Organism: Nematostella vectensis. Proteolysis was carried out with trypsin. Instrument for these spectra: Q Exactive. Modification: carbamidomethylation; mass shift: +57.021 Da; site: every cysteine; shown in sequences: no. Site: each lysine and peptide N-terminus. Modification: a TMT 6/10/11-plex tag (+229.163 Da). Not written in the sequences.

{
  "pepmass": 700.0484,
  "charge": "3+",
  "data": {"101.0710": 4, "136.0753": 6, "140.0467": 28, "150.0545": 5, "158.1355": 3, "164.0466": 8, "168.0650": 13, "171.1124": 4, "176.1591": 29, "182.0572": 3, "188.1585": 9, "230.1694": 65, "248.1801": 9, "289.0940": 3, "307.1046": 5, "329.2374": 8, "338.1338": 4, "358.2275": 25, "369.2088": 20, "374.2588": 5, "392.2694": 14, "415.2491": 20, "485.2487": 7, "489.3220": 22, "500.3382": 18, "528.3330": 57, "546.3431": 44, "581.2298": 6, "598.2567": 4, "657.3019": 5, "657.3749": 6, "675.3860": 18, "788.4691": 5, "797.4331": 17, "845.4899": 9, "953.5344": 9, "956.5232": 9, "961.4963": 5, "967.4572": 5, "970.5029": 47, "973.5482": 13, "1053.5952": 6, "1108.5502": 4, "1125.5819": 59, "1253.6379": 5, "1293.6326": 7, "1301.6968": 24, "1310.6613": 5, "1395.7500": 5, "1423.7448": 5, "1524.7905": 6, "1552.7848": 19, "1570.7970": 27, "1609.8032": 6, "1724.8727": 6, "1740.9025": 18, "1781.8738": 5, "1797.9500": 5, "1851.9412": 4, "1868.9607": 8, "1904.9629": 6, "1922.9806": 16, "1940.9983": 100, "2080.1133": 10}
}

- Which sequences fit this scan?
  QGLPGDRGDQGLEGP(+15.99)K, high, 90%

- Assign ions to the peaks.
  m/z 101.0710: imm. Q
m/z 171.1124: internal-GL
m/z 230.1694: intact tag
m/z 358.2275: b1
m/z 415.2491: b2
m/z 489.3220: y2
m/z 500.3382: a3
m/z 528.3330: b3
m/z 546.3431: y3
m/z 598.2567: internal-PGDRGD
m/z 657.3749: y4-H2O
m/z 675.3860: y4
m/z 788.4691: y5
m/z 797.4331: b6
m/z 845.4899: y6
m/z 953.5344: b7
m/z 956.5232: y7-NH3
m/z 973.5482: y7
m/z 1108.5502: b9-NH3
m/z 1125.5819: b9
m/z 1253.6379: b10
m/z 1293.6326: b11-NH3
m/z 1301.6968: y10
m/z 1310.6613: b11
m/z 1395.7500: a12
m/z 1423.7448: b12
m/z 1524.7905: a13
m/z 1552.7848: b13
m/z 1570.7970: y13
m/z 1609.8032: b14
m/z 1740.9025: y15

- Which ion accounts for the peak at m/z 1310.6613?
  m/z 1310.6613 is b11: the first 11 residues (QGLPGDRGDQG), charge 1+.

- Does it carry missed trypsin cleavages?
  Missed after R7; count 1.